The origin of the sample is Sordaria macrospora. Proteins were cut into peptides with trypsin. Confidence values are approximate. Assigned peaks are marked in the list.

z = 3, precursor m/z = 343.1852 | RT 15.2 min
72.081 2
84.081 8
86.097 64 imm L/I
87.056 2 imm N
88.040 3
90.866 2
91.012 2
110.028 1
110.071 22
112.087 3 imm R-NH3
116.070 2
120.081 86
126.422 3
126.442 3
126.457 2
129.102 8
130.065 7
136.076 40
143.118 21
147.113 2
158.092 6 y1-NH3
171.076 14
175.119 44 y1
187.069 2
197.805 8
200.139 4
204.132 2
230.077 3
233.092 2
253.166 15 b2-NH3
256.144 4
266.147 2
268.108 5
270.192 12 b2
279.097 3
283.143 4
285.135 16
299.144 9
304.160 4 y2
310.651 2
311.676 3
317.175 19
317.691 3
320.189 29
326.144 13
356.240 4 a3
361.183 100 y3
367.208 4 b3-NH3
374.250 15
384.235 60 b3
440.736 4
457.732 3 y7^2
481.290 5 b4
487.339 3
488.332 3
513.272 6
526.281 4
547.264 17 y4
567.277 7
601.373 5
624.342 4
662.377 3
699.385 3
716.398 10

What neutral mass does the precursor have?
1026.534 Da. Working: subtract the proton mass 1.00728 from the m/z, then multiply by 3.

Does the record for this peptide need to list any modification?
No.

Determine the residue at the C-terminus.
R (arginine).

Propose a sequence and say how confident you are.
  IRNPWGER	99%

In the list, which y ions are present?
y1, y2, y3, y4 and y7.